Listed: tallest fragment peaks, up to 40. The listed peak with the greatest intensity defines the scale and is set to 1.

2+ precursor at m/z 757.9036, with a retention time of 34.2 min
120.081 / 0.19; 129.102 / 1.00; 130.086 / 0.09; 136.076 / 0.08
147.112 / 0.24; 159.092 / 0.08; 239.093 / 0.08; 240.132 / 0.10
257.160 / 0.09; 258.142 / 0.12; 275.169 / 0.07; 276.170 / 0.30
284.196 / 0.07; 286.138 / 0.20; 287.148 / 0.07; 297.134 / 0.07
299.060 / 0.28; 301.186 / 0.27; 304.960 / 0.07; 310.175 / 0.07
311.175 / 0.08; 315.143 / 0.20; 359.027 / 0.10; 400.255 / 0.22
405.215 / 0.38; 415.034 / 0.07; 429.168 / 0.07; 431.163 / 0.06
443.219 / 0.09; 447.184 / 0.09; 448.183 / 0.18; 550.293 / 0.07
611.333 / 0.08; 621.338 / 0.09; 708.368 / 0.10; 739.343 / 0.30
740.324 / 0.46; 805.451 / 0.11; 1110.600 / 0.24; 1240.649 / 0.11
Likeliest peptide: FKEPAHALAFQQK (0.99)
Molecular formula: C71H107N19O18; Calculated monoisotopic mass: 1513.8041 Da; Precursor mass error: -7.6 ppm; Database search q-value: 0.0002; Precursor neutral mass: 1513.793 Da; Order not shown by the fragments: F1-K2, P4-H6, A7-L8, F10-Q11
Annotation: y1-H2O = 129.102 | b3 = 405.215 | b2 = 276.170 | y10 = 1110.600 | y1 = 147.112 | immonium F = 120.081 | y2-NH3 = 258.142 | y7 = 805.451 | b11 = 1240.649 | y1-NH3 = 130.086 | y2-H2O = 257.160 | y5 = 621.338 | y11-H2O^2+ = 611.333 | y2 = 275.169 | y4 = 550.293

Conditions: The sample under study is from Mus musculus. Proteomic profiling of mouse male germ cells isolated at nine sub-stages of spermatogenesis, from spermatogonia through meiosis to round spermatids. Each sample's peptides were split into five high-pH fractions and each fraction was analysed three times. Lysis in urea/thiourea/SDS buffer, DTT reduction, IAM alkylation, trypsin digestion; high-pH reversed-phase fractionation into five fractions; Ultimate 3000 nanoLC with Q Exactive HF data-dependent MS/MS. Sample conditions: material: male germ cells; fraction: fraction 4. Protease used: trypsin. Mass spectrometer: Q Exactive HF. Fragmentation method: HCD.